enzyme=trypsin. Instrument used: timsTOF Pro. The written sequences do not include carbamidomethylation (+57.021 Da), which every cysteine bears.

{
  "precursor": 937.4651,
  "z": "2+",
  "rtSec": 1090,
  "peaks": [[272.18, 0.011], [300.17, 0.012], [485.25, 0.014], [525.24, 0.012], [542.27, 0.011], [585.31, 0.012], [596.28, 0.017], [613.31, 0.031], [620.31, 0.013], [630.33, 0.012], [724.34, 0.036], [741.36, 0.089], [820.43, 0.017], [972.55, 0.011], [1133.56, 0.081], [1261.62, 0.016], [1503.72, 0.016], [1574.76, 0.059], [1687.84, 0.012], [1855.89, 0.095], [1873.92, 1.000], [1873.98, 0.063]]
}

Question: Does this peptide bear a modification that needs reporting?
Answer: None to report.

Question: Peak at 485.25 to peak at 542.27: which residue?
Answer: Measured gap 57.02 versus residue mass 57.02: a match to glycine (G).

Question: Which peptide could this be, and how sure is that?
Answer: {"WLANGAQPSETVNSMIR": "secure"}

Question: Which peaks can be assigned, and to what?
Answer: a2 = 272.18 | b4 = 485.25 | b5-NH3 = 525.24 | b5 = 542.27 | a6 = 585.31 | b6-NH3 = 596.28 | b6 = 613.31 | y5 = 620.31 | b7-NH3 = 724.34 | b7 = 741.36 | y7 = 820.43 | y10 = 1133.56 | y11 = 1261.62 | y14 = 1503.72 | y15 = 1574.76 | y16 = 1687.84 | precursor = 1873.92

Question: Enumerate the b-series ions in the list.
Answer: b4, b5, b6 and b7.

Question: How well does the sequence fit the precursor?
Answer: Compared with the calculated m/z (937.4649), the error amounts to +0.2 ppm.

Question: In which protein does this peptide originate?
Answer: Small ribosomal subunit protein bS16 (rpsP, B2UMG5), residues 59 to 75.

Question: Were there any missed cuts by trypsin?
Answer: No missed cleavages.